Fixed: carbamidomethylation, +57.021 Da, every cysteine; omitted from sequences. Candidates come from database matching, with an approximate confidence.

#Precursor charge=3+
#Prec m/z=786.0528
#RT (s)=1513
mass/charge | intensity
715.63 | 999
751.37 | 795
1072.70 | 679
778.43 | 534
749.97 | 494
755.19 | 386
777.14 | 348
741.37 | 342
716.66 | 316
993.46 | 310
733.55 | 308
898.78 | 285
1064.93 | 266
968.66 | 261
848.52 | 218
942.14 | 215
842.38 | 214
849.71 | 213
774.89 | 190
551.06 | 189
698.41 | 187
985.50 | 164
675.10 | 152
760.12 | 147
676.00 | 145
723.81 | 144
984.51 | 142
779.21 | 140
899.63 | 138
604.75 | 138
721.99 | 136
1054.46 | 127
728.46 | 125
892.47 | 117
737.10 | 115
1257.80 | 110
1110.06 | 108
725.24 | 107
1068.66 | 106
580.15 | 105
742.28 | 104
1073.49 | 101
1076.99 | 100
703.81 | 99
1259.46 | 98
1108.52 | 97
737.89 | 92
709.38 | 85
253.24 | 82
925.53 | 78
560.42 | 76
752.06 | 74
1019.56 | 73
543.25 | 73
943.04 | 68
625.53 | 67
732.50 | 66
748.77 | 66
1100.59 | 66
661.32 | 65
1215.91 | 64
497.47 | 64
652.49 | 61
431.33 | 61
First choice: IVCTSLPEKLDDHPVTDSSSR
Confidence: 0.99
PTMs: only the fixed ones
Formula: C98H162N28O37S
Mass error: -0.5 ppm
Backbone bonds with an ion: 10 of 20
Annotation:
- 543.25: b5-H2O
- 551.06: y10 2+ or y5
- 652.49: y6
- 715.63: y19 3+
- 748.77: y20 3+
- 751.37: y7
- 755.19: b13 2+
- 842.38: y15 2+
- 848.52: y8
- 898.78: y16 2+
- 942.14: y17 2+
- 985.50: y9
- 1072.70: y19 2+
- 1100.59: y10

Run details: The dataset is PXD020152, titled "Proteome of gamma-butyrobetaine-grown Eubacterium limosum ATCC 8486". The sample is from Eubacterium limosum. The sample: strain: ATCC 8486; genome: CP019962.1; material: cells; treatment: gamma-butyrobetaine as growth substrate; dose: 50 mM; medium: defined anaerobic low salt medium. Proteins were cut into peptides with trypsin. Acquisition instrument: Orbitrap Fusion. Fragment tolerance: 0.5 m/z.